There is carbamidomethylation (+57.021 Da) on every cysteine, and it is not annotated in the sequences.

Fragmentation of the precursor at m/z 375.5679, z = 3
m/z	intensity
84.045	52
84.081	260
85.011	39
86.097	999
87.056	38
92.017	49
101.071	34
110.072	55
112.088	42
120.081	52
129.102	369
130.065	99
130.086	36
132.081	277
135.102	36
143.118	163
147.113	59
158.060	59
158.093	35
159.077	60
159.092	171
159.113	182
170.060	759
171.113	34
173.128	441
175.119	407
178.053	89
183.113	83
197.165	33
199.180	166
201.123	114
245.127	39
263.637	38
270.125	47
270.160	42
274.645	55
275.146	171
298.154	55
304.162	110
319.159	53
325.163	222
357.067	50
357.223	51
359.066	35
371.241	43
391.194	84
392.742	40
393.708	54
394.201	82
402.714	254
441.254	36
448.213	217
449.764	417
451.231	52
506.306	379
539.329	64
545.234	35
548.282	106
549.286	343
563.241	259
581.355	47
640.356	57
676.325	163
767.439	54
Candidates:
  ILNSVARPVR (firm, 99%)
Modifications: none
Molecular formula: C49H89N17O13
Calculated monoisotopic mass: 1123.6826 Da
Precursor error: -0.6 ppm
Bonds covered: 5 of 9
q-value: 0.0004
Peak labels: L/I immonium = 86.097; N immonium = 87.056; R-NH3 immonium = 112.088; y1-NH3 = 158.093; y1 = 175.119; a2 = 199.180; y3 = 371.241; y7 2+ = 392.742; y8-NH3 2+ = 441.254; y8 2+ = 449.764; y9 2+ = 506.306; y5-NH3 = 581.355

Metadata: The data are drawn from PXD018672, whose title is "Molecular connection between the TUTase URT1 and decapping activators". The sample is from Arabidopsis thaliana. Proteolysis: trypsin.